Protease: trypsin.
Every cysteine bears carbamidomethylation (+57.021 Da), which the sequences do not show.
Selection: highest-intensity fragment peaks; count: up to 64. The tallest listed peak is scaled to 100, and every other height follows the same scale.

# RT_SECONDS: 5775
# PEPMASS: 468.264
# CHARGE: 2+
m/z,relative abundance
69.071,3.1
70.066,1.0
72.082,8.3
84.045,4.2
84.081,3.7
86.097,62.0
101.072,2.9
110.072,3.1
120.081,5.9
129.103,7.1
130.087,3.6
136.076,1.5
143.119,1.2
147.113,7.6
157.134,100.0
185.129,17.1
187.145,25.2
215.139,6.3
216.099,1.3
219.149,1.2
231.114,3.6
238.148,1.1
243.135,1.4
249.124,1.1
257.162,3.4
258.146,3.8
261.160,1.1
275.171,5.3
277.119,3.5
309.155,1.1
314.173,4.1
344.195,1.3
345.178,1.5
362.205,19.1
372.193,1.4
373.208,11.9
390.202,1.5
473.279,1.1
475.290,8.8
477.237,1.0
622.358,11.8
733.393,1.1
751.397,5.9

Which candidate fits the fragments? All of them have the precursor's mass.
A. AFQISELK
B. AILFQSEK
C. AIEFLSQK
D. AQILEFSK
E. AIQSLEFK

C, sequence AIEFLSQK.

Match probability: 99%
Peak labels:
y(1): 147.113
y(2): 275.171
y(3): 362.205
y(4): 475.290
y(4)(2+): 238.148
y(5): 622.358
y(6): 751.397
b(2): 185.129
b(3): 314.173
y(1)-H2O: 129.103
y(1)-NH3: 130.087
y(2)-H2O: 257.162
y(2)-NH3: 258.146
y(3)-H2O: 344.195
y(3)-NH3: 345.178
y(6)-H2O: 733.393
a(2): 157.134
int. IE-CO: 215.139
int. SQ: 216.099
int. IE: 243.135
int. EF-CO: 249.124
int. FL: 261.160
int. EF: 277.119
int. IEF-H2O: 372.193
int. IEF: 390.202
int. EFLS: 477.237
imm. E-H2O: 84.045
imm. K-NH3: 84.081
imm. L/I: 86.097
imm. Q: 101.072
imm. F: 120.081